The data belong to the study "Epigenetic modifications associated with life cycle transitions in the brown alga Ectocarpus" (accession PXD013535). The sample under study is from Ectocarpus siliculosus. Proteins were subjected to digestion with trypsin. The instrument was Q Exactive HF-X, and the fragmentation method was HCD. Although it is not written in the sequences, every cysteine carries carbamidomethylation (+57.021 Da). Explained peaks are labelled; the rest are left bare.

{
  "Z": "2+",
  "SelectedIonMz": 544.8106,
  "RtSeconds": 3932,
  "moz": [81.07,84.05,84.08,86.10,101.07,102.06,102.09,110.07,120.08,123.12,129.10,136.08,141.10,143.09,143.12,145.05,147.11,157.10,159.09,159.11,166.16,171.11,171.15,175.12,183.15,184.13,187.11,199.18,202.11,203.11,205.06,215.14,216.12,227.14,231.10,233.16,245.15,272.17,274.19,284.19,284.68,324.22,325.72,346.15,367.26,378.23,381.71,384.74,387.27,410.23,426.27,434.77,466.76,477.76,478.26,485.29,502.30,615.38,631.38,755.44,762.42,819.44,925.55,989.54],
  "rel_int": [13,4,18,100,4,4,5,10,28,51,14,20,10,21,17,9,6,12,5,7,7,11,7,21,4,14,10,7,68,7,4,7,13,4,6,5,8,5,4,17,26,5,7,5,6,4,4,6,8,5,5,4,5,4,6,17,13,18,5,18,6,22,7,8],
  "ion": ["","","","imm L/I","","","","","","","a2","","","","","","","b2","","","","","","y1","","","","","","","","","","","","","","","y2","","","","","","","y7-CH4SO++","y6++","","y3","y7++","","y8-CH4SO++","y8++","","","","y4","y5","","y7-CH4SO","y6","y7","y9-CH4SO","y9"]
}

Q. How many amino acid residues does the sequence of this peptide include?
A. 10 residues.

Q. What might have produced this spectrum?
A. VGLGM(ox)LDLVR
Posterior probability: 99%
Other candidates: none found